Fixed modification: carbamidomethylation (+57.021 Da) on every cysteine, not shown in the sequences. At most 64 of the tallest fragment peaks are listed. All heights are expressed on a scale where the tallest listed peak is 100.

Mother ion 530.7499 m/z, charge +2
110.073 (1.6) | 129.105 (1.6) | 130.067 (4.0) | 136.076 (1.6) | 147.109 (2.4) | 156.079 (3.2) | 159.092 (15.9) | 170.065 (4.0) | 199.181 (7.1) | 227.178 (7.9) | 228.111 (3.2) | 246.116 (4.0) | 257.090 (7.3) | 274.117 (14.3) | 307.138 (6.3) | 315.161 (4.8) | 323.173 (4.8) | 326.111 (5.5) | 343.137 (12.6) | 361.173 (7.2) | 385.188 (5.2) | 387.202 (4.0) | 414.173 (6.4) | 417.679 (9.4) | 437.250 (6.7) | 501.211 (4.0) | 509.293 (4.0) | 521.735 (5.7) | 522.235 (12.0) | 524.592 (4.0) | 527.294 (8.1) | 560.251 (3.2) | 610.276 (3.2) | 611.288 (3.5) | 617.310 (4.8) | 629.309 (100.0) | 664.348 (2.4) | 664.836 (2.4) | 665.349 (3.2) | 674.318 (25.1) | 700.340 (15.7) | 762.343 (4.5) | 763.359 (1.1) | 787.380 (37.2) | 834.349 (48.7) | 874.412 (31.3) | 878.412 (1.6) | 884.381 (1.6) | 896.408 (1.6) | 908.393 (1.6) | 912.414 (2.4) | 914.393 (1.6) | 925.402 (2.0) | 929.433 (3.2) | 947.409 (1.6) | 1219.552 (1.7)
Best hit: WSSAPPQCK - 99%
Molecular formula: C46H69N13O14S; Theoretical neutral mass: 1059.4808 Da; Intensity explained: 55%; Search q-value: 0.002; Neutral mass: 1059.485 Da
Peaks accounted for: 629.309 (y5) | 787.380 (y7) | 874.412 (y8) | 159.092 (W immonium) | 700.340 (y6) | 274.117 (b2) | 343.137 (b3-H2O) | 522.235 (precursor-NH3 2+) | 414.173 (b4-H2O) | 307.138 (y2) | 521.735 (precursor-H2O 2+) | 385.188 (y7-H2O 2+) | 315.161 (y5 2+) | 323.173 (int(PPQ)) | 914.393 (b8)

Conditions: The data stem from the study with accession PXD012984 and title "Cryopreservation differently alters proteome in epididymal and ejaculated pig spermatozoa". The sample was obtained from Sus scrofa domesticus. Experimental condition: material: spermatozoa. Protease: trypsin. Run on TripleTOF 5600.